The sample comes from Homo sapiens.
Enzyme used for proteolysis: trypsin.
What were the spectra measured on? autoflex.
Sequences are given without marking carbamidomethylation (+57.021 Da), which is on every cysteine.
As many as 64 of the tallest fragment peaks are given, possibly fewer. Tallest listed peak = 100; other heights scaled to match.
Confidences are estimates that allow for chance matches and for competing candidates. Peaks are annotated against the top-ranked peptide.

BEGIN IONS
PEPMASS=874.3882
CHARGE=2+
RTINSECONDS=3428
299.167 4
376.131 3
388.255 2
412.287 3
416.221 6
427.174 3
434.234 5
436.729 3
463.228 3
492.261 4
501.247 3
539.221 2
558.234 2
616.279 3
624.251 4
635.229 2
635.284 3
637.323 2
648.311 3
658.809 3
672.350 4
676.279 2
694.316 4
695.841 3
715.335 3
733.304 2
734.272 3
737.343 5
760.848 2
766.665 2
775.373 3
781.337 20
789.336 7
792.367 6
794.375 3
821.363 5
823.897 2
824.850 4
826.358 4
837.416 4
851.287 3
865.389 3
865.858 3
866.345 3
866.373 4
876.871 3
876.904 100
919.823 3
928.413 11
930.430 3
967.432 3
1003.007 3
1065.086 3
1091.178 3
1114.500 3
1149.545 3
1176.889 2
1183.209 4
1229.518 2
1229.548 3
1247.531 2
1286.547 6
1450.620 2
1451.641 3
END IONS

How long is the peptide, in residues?
Residues: 15.

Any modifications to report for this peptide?
Nope.

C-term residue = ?
Arginine (R).

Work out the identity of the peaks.
416.221 -> y4; 694.316 -> y6; 781.337 -> y7; 928.413 -> y8; 1114.500 -> y9; 1229.518 -> y10; 1286.547 -> y11; 789.336 -> y13++; 824.850 -> y14++; 299.167 -> b3; 967.432 -> b8; 501.247 -> b5-H2O; 616.279 -> b6-H2O; 865.389 -> precursor-H2O++

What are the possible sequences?
VAQYGDWFSYDGSPR
Match confidence: 99%

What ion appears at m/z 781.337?
The signal at m/z 781.337 is annotated y7: the last 7 residues (SYDGSPR), charge 1+.

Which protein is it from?
Putative phospholipase B-like 2 (PLBD2, Q8NHP8), residues 444 to 458.

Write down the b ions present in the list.
b3 and b8.

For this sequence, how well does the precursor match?
Compared with the calculated m/z (874.3892), the error amounts to -1.1 ppm.